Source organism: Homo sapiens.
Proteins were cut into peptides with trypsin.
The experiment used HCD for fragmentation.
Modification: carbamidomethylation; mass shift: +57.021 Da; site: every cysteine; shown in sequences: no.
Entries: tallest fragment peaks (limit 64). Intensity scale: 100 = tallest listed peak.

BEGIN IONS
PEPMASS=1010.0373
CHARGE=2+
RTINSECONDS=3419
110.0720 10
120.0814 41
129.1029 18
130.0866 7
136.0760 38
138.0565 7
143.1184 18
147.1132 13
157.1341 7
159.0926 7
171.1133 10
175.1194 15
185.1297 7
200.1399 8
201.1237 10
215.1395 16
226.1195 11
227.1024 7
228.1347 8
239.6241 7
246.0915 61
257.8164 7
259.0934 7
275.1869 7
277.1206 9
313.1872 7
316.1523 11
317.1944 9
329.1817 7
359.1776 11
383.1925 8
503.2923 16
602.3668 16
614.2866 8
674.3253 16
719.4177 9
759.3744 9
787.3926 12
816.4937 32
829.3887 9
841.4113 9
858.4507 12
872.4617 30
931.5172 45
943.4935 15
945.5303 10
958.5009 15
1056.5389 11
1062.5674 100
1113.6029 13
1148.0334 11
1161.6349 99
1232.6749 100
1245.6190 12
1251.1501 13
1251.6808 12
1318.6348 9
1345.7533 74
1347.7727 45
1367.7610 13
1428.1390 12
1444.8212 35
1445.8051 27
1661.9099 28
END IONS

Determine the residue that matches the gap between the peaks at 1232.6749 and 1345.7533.
The observed gap, 113.0784, agrees with the residue mass of leucine or isoleucine (L/I), 113.0841.

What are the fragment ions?
internal-AV-28	143.1184
internal-LA-28	157.1341
internal-AV	171.1133
y1	175.1194
internal-LA	185.1297
internal-NI-28	200.1399
internal-IS	201.1237
internal-TL	215.1395
internal-NI	228.1347
b2	246.0915
internal-SEV	316.1523
y3	317.1944
internal-SVAA	329.1817
b3	359.1776
y5	503.2923
y6	602.3668
b6	674.3253
b7	787.3926
y8	816.4937
b8-17	841.4113
b8	858.4507
y9	931.5172
y10	1062.5674
y11	1161.6349
y12	1232.6749
y13	1345.7533
y14	1444.8212

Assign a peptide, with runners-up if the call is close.
1) MNISEVLAVMDTLVSVAAR (99%)

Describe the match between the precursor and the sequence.
Error in ppm: +3.0 (calculated m/z 1010.0343).

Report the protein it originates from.
Zinc finger ZZ-type and EF-hand domain-containing protein 1 (ZZEF1, O43149), residues 924 to 942.

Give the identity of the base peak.
The peak at m/z 1232.6749 is assigned to y12, which represents the last 12 residues (AVMDTLVSVAAR), charge 1+.